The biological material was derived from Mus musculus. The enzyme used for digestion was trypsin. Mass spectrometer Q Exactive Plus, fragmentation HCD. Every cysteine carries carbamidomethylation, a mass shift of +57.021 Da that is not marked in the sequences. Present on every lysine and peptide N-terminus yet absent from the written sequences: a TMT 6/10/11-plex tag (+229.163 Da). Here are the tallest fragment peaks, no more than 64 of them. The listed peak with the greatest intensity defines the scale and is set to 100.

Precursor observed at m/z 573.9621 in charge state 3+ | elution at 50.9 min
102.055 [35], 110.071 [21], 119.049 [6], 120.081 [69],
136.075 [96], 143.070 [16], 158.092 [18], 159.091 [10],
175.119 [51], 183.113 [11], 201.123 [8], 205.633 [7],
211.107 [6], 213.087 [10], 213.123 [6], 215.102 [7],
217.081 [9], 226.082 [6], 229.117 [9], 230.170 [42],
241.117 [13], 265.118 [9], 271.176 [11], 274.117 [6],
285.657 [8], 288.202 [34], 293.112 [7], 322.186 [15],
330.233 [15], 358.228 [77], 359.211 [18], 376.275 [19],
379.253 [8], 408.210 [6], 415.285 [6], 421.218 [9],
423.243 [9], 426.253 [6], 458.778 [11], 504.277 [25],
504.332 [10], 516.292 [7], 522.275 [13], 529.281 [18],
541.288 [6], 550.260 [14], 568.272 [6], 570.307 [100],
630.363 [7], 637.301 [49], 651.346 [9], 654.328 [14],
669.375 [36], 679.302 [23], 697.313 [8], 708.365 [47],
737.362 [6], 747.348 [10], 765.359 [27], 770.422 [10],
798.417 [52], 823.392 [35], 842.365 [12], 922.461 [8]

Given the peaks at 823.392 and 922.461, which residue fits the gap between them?
Measured gap 99.069 versus residue mass 99.068: a match to valine (V).

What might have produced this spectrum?
QPDVEVDGFSELR
ID confidence: 99%
Runners-up: nothing close

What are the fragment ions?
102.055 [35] imm. E, 110.071 [21] ?, 119.049 [6] ?, 120.081 [69] imm. F,
136.075 [96] ?, 143.070 [16] ?, 158.092 [18] y1-NH3, 159.091 [10] ?,
175.119 [51] y1, 183.113 [11] ?, 201.123 [8] internal VE-CO, 205.633 [7] ?,
211.107 [6] internal VE-H2O, 213.087 [10] internal PD, 213.123 [6] ?, 215.102 [7] internal DV,
217.081 [9] internal SE, 226.082 [6] ?, 229.117 [9] internal VE, 230.170 [42] whole tag,
241.117 [13] ?, 265.118 [9] ?, 271.176 [11] y2-NH3, 274.117 [6] ?,
285.657 [8] ?, 288.202 [34] y2, 293.112 [7] ?, 322.186 [15] ?,
330.233 [15] a1, 358.228 [77] b1, 359.211 [18] ?, 376.275 [19] ?,
379.253 [8] ?, 408.210 [6] ?, 415.285 [6] ?, 421.218 [9] ?,
423.243 [9] ?, 426.253 [6] ?, 458.778 [11] ?, 504.277 [25] y4,
504.332 [10] ?, 516.292 [7] ?, 522.275 [13] ?, 529.281 [18] ?,
541.288 [6] ?, 550.260 [14] ?, 568.272 [6] ?, 570.307 [100] b3,
630.363 [7] ?, 637.301 [49] ?, 651.346 [9] y5, 654.328 [14] ?,
669.375 [36] b4, 679.302 [23] ?, 697.313 [8] ?, 708.365 [47] y6,
737.362 [6] ?, 747.348 [10] ?, 765.359 [27] ?, 770.422 [10] a5,
798.417 [52] b5, 823.392 [35] y7, 842.365 [12] ?, 922.461 [8] y8

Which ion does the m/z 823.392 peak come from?
The annotation at m/z 823.392 is y7, which stands for the last 7 residues (DGFSELR), charge 1+.

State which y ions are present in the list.
y1, y2, y4, y5, y6, y7 and y8.

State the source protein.
Poly [ADP-ribose] polymerase (Parp1, Q921K2), residues 66 to 78.